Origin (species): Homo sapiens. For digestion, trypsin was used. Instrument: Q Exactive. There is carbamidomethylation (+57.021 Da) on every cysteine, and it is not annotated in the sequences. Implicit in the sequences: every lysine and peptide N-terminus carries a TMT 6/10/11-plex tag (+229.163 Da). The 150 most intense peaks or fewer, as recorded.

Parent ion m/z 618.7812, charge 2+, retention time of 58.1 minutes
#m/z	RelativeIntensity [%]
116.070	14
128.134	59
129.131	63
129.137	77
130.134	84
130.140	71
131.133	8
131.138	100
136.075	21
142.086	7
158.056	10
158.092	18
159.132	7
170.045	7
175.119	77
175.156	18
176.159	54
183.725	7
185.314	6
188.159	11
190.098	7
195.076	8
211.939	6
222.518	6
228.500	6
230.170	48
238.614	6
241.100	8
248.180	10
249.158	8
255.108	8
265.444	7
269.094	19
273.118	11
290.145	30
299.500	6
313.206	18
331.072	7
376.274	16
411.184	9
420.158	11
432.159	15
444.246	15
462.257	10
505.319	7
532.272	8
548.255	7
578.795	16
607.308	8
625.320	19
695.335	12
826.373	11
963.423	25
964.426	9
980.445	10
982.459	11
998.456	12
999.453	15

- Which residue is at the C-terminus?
  R, arginine.

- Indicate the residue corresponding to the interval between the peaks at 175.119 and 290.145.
  The gap equals 115.026 and corresponds to aspartate (D), which has a residue mass of 115.027.

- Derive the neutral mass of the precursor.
  1235.548 Da, calculated as (m/z − 1.00728) × 2.

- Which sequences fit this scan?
  T[Phospho]MYLEDR
Match confidence: 0.99

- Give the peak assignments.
  reporter: 128.134
reporter: 129.131
reporter: 129.137
reporter: 130.134
reporter: 130.140
reporter: 131.133
reporter: 131.138
imm(Y): 136.075
y_1-NH3: 158.092
y_1: 175.119
intact tag: 230.170
y_2-NH3: 273.118
y_2: 290.145
b_1: 411.184
b_2-H3PO4: 444.246
y_4: 532.272
b_3-H3PO4: 607.308
y_5: 695.335
y_6: 826.373

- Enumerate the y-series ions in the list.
  y1, y2, y4, y5 and y6.

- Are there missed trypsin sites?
  None.